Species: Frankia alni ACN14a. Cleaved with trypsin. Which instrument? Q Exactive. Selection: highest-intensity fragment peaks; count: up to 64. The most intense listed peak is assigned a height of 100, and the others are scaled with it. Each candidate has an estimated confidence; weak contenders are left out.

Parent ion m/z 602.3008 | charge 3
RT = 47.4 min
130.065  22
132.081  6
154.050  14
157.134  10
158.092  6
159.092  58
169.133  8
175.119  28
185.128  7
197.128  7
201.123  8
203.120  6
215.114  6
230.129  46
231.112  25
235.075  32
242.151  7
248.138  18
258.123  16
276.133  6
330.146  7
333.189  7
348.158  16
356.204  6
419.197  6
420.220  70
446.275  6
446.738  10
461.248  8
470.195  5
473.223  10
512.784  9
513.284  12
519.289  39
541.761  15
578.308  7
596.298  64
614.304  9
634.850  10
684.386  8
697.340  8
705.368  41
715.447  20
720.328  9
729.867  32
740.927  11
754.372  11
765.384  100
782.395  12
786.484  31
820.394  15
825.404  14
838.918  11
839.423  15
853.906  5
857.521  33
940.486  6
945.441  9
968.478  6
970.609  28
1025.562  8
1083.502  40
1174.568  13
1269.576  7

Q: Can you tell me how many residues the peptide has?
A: 16 residues long.

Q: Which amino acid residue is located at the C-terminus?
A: Arginine (R)

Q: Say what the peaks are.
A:
y1: 175.119
y3: 333.189
y4: 420.220
y5: 519.289
y6: 705.368
y7: 820.394
y10: 1174.568
y13^2: 729.867
y14^2: 765.384
y15^2: 838.918
b2: 276.133
y1-NH3: 158.092
y2-NH3: 215.114
b2-H2O: 258.123
b3-NH3: 330.146
b6-NH3: 614.304
b8-NH3: 782.395
b9-NH3: 968.478
b10-NH3: 1083.502
b10-H2O^2: 541.761
b11-NH3: 1269.576
a2: 248.138
precursor-H2O^3: 596.298
internal AGAR: 356.204
W immonium: 159.092
y15^2+i: 839.423

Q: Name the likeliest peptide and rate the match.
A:
1. QFAGARPAWDWVSTGR | very strong